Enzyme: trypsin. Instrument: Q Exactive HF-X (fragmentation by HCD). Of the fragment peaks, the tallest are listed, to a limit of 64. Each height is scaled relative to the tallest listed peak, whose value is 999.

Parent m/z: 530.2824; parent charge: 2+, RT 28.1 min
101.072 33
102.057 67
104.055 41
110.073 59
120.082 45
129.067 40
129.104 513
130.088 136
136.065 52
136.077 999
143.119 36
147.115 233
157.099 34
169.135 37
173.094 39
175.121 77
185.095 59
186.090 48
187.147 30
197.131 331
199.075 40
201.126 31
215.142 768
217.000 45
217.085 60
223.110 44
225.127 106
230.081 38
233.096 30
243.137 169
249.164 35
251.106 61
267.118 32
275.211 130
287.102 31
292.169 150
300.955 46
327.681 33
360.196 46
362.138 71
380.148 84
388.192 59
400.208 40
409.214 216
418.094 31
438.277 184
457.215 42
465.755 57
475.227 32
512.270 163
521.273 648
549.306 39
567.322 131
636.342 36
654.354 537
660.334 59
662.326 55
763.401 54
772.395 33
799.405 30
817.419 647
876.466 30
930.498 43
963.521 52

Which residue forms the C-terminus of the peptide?
K, lysine.

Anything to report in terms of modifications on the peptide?
None.

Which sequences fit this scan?
ELYSEYKK
Certainty: probable, 90%

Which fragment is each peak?
a1 102.06
y1-H2O 129.10
y1-NH3 130.09
immonium Y 136.08
y1 147.12
int(SE-H2O) 199.08
a2 215.14
int(SE) 217.09
int(YS-CO) 223.11
b2-H2O 225.13
int(YS-H2O) 233.10
b2 243.14
int(YS) 251.11
y2 275.21
int(YK) 292.17
y5^2 327.68
int(YSE-H2O) 362.14
int(YSE) 380.15
b3-H2O 388.19
y6-H2O^2 400.21
y6^2 409.21
y3 438.28
y7^2 465.76
b4-H2O 475.23
precursor-H2O^2 521.27
y4-H2O 549.31
y4 567.32
y5-H2O 636.34
y5 654.35
y6-H2O 799.41
y6 817.42
y7 930.50

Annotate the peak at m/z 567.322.
m/z 567.322 is labelled y4, which refers to the last 4 residues (EYKK), charge 1+.

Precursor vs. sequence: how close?
+20.6 ppm, based on a calculated m/z of 530.2715.